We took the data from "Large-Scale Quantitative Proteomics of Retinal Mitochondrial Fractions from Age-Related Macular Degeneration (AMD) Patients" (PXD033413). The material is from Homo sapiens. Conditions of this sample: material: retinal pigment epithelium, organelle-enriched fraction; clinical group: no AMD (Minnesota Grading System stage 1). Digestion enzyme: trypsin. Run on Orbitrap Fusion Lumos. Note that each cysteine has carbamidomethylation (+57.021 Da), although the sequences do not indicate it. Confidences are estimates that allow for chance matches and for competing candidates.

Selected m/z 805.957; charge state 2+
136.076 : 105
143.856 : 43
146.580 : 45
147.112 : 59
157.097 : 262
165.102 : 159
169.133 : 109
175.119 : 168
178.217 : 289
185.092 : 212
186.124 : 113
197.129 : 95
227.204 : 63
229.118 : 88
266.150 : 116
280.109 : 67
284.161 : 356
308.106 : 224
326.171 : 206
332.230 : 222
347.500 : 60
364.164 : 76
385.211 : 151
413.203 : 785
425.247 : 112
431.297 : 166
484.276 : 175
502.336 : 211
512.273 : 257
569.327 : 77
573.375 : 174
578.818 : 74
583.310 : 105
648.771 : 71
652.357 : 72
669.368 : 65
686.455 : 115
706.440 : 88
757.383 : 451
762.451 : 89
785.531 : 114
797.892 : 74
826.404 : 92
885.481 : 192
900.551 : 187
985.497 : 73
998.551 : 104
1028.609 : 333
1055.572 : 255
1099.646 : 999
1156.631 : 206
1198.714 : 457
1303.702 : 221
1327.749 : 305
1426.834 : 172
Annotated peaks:
1099.646: y11
413.203: b4
1198.714: y12
284.161: b3
1028.609: y10
1327.749: y13
157.097: a2
512.273: b5
332.230: y3
185.092: b2
502.336: y5
326.171: internal PVE
900.551: y9
484.276: a5
573.375: y6
1426.834: y14
431.297: y4
385.211: a4
266.150: b3-H2O
686.455: y7
785.531: y8
186.124: internal GK
169.133: internal PV-CO
583.310: b6
197.129: internal PV
826.404: b8
762.451: y15 2+
229.118: internal VE
147.112: y1
Best hit: SPVEVAQDVLAAVGKK
How sure: almost certain, 99%
Mods: none
Elemental formula: C71H123N19O23
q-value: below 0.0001
Organism: Homo sapiens
Observed mass: 1609.899 Da
Residues the ladder does not order: G14-K15